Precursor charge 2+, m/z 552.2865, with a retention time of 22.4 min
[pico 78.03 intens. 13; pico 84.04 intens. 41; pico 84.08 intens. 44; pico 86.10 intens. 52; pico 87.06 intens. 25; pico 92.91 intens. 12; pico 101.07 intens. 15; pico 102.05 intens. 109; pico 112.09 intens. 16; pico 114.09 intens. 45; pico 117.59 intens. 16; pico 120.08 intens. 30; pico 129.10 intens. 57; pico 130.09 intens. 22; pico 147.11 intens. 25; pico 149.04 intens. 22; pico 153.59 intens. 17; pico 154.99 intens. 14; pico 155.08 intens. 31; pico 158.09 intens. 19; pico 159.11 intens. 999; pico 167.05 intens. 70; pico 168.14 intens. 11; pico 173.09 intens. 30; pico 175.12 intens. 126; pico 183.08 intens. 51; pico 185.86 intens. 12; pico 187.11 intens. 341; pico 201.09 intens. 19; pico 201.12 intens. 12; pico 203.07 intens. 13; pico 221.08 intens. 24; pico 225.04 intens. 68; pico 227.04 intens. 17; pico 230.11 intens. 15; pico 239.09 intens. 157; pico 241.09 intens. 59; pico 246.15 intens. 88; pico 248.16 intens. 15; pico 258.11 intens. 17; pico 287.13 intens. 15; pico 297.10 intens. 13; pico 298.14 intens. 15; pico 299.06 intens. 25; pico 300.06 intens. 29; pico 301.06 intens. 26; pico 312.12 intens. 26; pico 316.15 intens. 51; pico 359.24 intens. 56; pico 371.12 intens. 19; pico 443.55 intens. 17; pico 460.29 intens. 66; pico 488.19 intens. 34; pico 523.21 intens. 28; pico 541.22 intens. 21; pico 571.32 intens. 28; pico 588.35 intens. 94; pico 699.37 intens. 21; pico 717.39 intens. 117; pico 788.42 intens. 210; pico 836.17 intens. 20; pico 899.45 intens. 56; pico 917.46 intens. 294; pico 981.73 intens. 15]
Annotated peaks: 175.12 is y1, 246.15 is y2, 359.24 is y3, 460.29 is y4, 588.35 is y5, 717.39 is y6, 788.42 is y7, 917.46 is y8, 187.11 is b2, 316.15 is b3, 158.09 is y1-NH3, 571.32 is y5-NH3, 699.37 is y6-H2O, 899.45 is y8-H2O, 298.14 is b3-H2O, 159.11 is a2, 173.09 is int. EA-CO, 183.08 is int. EA-H2O, 201.09 is int. EA, 230.11 is int. QT, 258.11 is int. EQ, 84.04 is immonium E-H2O, 86.10 is immonium L/I, 101.07 is immonium Q, 102.05 is immonium E, 112.09 is immonium R-NH3
Proposed peptide: SVEAEQTLAR (confidence 0.99)
Elemental formula: C45H78N14O18 | Mass error: -3.1 ppm | Explained intensity: 72% | Source protein: Uncharacterized protein (NITMOv2_0555, A0A0K2G7P9) | Species: Nitrospira moscoviensis | Measured neutral mass: 1102.558 Da

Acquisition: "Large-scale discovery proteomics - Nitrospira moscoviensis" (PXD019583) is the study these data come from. The sample was prepared from Nitrospira moscoviensis. Conditions of this sample: run type: fraction series; strain: M-1; genome: NZ_CP011801.1; material: cells; medium: NOB mineral salts medium with nitrite; setting: membrane bioreactor, steady state; extract: soluble protein fraction, high pH reversed-phase fractionated; fraction: high pH fraction 1. The peptides come from proteins digested with trypsin. The peptides were measured on Q Exactive.